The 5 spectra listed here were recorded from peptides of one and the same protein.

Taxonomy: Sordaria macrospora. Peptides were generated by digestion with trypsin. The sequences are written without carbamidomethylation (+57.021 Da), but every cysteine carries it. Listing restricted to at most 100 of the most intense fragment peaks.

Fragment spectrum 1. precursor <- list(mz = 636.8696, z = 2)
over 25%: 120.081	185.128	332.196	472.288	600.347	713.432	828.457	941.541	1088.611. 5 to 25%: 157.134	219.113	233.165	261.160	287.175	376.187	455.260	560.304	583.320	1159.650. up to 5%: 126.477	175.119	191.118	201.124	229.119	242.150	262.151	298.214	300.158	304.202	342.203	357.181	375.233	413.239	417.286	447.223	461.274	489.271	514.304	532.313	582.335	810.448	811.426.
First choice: LAFLDIQPLSR, probability 99%
Assigned peaks: y7 at 828.457 | imm. F at 120.081 | y4 at 472.288 | y8 at 941.541 | y6 at 713.432 | y5 at 600.347 | b2 at 185.128 | y9 at 1088.611 | b3 at 332.196 | internal FL-CO at 233.165 | internal FLD at 376.187 | a2 at 157.134 | internal FL at 261.160 | y10 at 1159.650 | internal AF at 219.113 | y5-NH3 at 583.320 | y4-NH3 at 455.260 | b5 at 560.304 | y1 at 175.119 | y2 at 262.151 | internal AFLD at 447.223 | y5-H2O at 582.335 | internal LS at 201.124 | y7-NH3 at 811.426 | internal AF-CO at 191.118 | internal LD at 229.119 | internal IQ at 242.150 | y7-H2O at 810.448 | internal FLDI at 489.271 | a3 at 304.202 | y3 at 375.233 | a5 at 532.313 | internal LDI at 342.203

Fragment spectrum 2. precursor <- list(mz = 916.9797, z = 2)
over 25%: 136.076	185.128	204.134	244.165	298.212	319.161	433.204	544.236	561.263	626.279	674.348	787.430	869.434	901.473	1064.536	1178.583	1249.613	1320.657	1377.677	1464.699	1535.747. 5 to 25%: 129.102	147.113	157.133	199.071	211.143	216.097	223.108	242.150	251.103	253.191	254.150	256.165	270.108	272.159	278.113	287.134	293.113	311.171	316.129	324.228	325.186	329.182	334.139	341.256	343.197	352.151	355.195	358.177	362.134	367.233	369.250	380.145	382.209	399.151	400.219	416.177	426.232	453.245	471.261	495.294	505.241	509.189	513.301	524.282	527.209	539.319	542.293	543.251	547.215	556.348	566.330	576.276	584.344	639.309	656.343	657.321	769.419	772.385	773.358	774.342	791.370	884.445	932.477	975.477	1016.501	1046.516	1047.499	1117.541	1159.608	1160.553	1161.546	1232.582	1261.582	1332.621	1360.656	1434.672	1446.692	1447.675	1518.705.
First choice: LALASGAANYNILQNN(+0.98)GK, probability 99%
Assigned peaks: b2 at 185.128 | y14 at 1464.699 | y11 at 1249.613 | y6 at 674.348 | b3 at 298.212 | y10 at 1178.583 | imm. Y at 136.076 | y13 at 1377.677 | y8 at 901.473 | y4 at 433.204 | y9 at 1064.536 | y5 at 561.263 | y3 at 319.161 | y2 at 204.134 | y5-NH3 at 544.236 | y12 at 1320.657 | y7 at 787.430 | y15 at 1535.747 | a2 at 157.133 | internal ALA at 256.165 | internal LAS at 272.159 | y14-NH3 at 1447.675 | y4-NH3 at 416.177 | b4 at 369.250 | internal ALAS at 343.197 | y11-NH3 at 1232.582 | b7 at 584.344 | y10-NH3 at 1161.546 | b11 at 1046.516 | internal LAS-H2O at 254.150 | a4 at 341.256 | y1-H2O at 129.102 | internal ASG at 216.097 | internal ASGA at 287.134 | b6 at 513.301 | y13-NH3 at 1360.656 | b7-H2O at 566.330 | b6-H2O at 495.294 | y15-NH3 at 1518.705 | y14-H2O at 1446.692 | y8-NH3 at 884.445 | b12 at 1159.608 | internal NY at 278.113 | y1 at 147.113 | b10 at 932.477 | y9-NH3 at 1047.499 | internal NYNI at 505.241 | b9 at 769.419 | internal LASG at 329.182 | y6-NH3 at 657.321 | a7 at 556.348 | internal LQ at 242.150

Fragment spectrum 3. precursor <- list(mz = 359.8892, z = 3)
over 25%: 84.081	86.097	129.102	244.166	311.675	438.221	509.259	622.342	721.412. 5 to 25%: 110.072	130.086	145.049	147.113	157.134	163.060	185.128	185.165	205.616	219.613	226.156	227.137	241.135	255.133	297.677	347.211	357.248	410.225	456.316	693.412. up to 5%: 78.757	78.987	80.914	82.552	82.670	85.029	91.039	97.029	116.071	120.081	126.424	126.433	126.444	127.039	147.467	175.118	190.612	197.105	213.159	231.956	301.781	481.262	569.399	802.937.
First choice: SRGHALVIPK, probability 99%
Assigned peaks: imm. L/I at 86.097 | y2 at 244.166 | b4 at 438.221 | imm. K-NH3 at 84.081 | b7 at 721.412 | b6 2+ at 311.675 | b5 at 509.259 | y1-H2O at 129.102 | b6 at 622.342 | y1 at 147.113 | y2-H2O at 226.156 | b5 2+ at 255.133 | b4 2+ at 219.613 | y3 at 357.248 | y1-NH3 at 130.086 | imm. H at 110.072 | y4 at 456.316 | internal AL-CO at 157.134 | internal AL at 185.128 | internal LV-CO at 185.165 | a4 at 410.225 | a7 at 693.412 | y2-NH3 at 227.137 | y5 at 569.399 | a5 at 481.262 | internal LV at 213.159

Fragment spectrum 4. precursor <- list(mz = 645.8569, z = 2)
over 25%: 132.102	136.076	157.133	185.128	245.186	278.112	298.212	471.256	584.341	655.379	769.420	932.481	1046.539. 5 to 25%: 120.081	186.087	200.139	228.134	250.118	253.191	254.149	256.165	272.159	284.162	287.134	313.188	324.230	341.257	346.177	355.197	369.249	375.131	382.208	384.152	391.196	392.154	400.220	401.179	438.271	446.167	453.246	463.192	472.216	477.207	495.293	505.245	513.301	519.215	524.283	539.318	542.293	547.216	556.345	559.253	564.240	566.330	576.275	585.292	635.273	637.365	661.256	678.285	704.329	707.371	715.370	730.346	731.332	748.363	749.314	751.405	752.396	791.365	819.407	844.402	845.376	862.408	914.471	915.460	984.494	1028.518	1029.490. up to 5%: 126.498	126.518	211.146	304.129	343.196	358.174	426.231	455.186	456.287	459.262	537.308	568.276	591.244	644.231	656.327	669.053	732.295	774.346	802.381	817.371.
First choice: LALASGAANYNIL, probability 99%
Assigned peaks: imm. Y at 136.076 | b2 at 185.128 | b3 at 298.212 | internal NY at 278.112 | b10 at 932.481 | b9 at 769.420 | a2 at 157.133 | b7 at 584.341 | y2 at 245.186 | b8 at 655.379 | b11 at 1046.539 | y1 at 132.102 | internal NI-CO at 200.139 | b4 at 369.249 | b7-H2O at 566.330 | b11-NH3 at 1029.490 | internal ALA at 256.165 | b9-NH3 at 752.396 | internal NI at 228.134 | b9-H2O at 751.405 | internal NY-CO at 250.118 | b10-NH3 at 915.460 | internal AN at 186.087 | internal ASGA at 287.134 | b8-H2O at 637.365 | internal NYN at 392.154 | b5-H2O at 438.271 | internal LAS at 272.159 | b10-H2O at 914.471 | a4 at 341.257 | b6 at 513.301 | internal ANYN at 463.192 | internal LAS-H2O at 254.149 | internal YNI at 391.196 | b6-H2O at 495.293 | a7 at 556.345 | y6 at 707.371 | b11-H2O at 1028.518 | internal ALAS at 343.196 | b5 at 456.287

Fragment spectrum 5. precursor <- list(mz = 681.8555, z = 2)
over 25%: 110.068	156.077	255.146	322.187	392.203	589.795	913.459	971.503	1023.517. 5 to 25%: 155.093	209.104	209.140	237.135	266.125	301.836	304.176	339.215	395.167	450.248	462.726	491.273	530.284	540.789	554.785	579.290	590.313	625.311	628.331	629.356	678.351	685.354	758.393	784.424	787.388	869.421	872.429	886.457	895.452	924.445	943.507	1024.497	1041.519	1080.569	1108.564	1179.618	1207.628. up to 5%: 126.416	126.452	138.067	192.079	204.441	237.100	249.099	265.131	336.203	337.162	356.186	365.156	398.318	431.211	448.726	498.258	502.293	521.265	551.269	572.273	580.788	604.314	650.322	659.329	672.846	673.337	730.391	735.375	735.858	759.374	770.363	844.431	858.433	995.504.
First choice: LAHQEVGHVHVH, probability 99%
Assigned peaks: y1 at 156.077 | imm. H at 110.068 | y10 2+ at 589.795 | b3 at 322.187 | b9 at 971.503 | y9-H2O at 1023.517 | y2 at 255.146 | y8 at 913.459 | y3 at 392.203 | y9-NH3 at 1024.497 | y6 at 685.354 | b10 at 1108.564 | b10 2+ at 554.785 | y2-H2O at 237.135 | b8 at 872.429 | b11 at 1207.628 | y9 at 1041.519 | y7 at 784.424 | internal HQ at 266.125 | b5 at 579.290 | b6 at 678.351 | b3-H2O at 304.176 | b4 at 450.248 | y4 at 491.273 | a9 at 943.507 | y11 2+ at 625.311 | y8-H2O at 895.452 | internal HQE at 395.167 | y5 at 628.331 | a10 at 1080.569 | internal AH at 209.104 | y9 2+ at 521.265 | b11 2+ at 604.314 | b7 at 735.375 | internal VHV at 336.203 | parent-NH3 2+ at 673.337 | internal AHQ at 337.162 | parent-H2O 2+ at 672.846 | internal GHVH at 431.211 | y1-H2O at 138.067 | y10-H2O 2+ at 580.788

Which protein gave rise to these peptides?
Adenosine 5'-monophosphoramidase HNT1 (SMACR_05912, A0A8S9A0D2).

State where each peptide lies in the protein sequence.
LAFLDIQPLSR (42-52), SRGHALVIPK (51-60), LALASGAANYNIL (84-96), LALASGAANYNILQNNGK (84-101), LAHQEVGHVHVH (102-113).

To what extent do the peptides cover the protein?
In residues: 49 of 149, or 33%.